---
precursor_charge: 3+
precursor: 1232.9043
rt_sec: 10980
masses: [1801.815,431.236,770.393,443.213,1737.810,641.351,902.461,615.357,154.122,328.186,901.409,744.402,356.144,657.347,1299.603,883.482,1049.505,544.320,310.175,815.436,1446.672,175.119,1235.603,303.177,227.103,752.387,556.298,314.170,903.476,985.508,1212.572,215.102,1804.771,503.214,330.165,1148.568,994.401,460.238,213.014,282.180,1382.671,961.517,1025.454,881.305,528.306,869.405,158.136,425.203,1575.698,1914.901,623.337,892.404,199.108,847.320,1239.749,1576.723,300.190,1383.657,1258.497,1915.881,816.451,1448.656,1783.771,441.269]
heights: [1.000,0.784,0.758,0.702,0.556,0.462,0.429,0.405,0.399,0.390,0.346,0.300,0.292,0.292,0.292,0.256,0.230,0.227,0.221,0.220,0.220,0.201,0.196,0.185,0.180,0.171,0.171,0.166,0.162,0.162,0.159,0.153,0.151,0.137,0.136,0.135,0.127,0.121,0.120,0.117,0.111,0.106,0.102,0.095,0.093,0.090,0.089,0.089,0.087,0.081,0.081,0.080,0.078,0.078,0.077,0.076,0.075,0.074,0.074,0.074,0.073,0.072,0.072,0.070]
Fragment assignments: 175.119 [y(1)], 282.180 [int(ALP)], 303.177 [y(2)], 314.170 [int(EAI)], 330.165 [int(TID)], 356.144 [int(PEE)], 431.236 [y(3)], 503.214 [int(PEEF)], 544.320 [y(4)], 615.357 [y(5)], 744.402 [y(6)], 815.436 [y(7)], 869.405 [y(15)-CH4SO^2+], 892.404 [y(15)-H2O^2+], 901.409 [y(15)^2+], 902.461 [b(8)], 985.508 [y(9)-CH4SO], 1049.505 [y(9)], 1148.568 [y(10)-CH4SO], 1212.572 [y(10)], 1235.603 [y(11)-CH4SO], 1299.603 [y(11)], 1382.671 [y(12)-CH4SO], 1446.672 [y(12)], 1575.698 [y(13)], 1737.810 [y(15)-CH4SO], 1801.815 [y(15)], 1914.901 [y(16)]
Sequence: MATIDKEIFDDSTEDALPEEFSYM[+15.9949]SAEAIQQR
Match probability: 0.90
Other contenders: -
PTMs: oxidation on M24; Calculated mass: 3695.6495 Da; Error: +11.2 ppm; Intensity explained: 54%; Cleavages seen: 15 of 31; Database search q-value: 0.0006; From protein: AAA+ ATPase domain-containing protein (CHLRE_10g439150v5, A8IIP7); Residues: 1-32; Observed mass: 3695.691 Da; Stretches of unproven order: M1-I8, F9-A16, P18-E19, M24-S25

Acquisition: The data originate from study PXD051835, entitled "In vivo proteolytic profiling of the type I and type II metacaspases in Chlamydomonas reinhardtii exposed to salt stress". The sample derives from Chlamydomonas reinhardtii. Recorded for this sample: material: cells; extract: N-terminal peptides enriched by strong cation exchange; mix: wild type (light label) and metacaspase mutant (heavy label). Protease for the digest: trypsin. Run on Q Exactive HF, fragmented with HCD.